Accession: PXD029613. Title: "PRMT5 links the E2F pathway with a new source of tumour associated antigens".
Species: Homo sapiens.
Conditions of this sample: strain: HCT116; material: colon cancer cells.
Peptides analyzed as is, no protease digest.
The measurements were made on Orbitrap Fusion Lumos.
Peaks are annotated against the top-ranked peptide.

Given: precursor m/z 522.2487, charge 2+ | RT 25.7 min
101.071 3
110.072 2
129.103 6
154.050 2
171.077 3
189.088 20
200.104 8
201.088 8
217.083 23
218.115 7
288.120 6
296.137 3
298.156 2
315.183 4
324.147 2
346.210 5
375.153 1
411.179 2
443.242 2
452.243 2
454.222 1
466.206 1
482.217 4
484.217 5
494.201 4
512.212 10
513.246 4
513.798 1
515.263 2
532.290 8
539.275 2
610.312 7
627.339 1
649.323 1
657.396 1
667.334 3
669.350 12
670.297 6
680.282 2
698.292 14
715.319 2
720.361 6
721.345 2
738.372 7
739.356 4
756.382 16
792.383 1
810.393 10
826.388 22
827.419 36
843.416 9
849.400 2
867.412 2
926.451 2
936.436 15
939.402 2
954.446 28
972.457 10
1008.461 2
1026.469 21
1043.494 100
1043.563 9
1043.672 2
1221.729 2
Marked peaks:
218.115	y2 +QA
346.210	y3 +K
532.290	y4 +W
669.350	y5 +H
756.382	y6 +S
827.419	y7 +A
217.083	b2 +SE
288.120	b3 +A
375.153	b4 +S
512.212	b5 +H
698.292	b6 +W
826.388	b7 +K
954.446	b8 +Q
200.104	y2-H2O
201.088	y2-NH3
515.263	y4-NH3
738.372	y6-H2O
739.356	y6-NH3
810.393	y7-NH3
494.201	b5-H2O
680.282	b6-H2O
936.436	b8-H2O
189.088	a2
484.217	a5
670.297	a6
926.451	a8
513.246	parent-H2O^2
1043.494	parent
296.137	int ASH
315.183	int WK
324.147	int HW
411.179	int SHW
443.242	int WKQ
452.243	int HWK
482.217	int ASHW
539.275	int SHWK
101.071	immonium Q
110.072	immonium H
Rank 1: SEASHWKQA - 99%
Modified residues: none | Formula: C45H66N14O15 | Share of listed intensity explained: 80% | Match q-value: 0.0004 | Order not shown by the fragments: S1-E2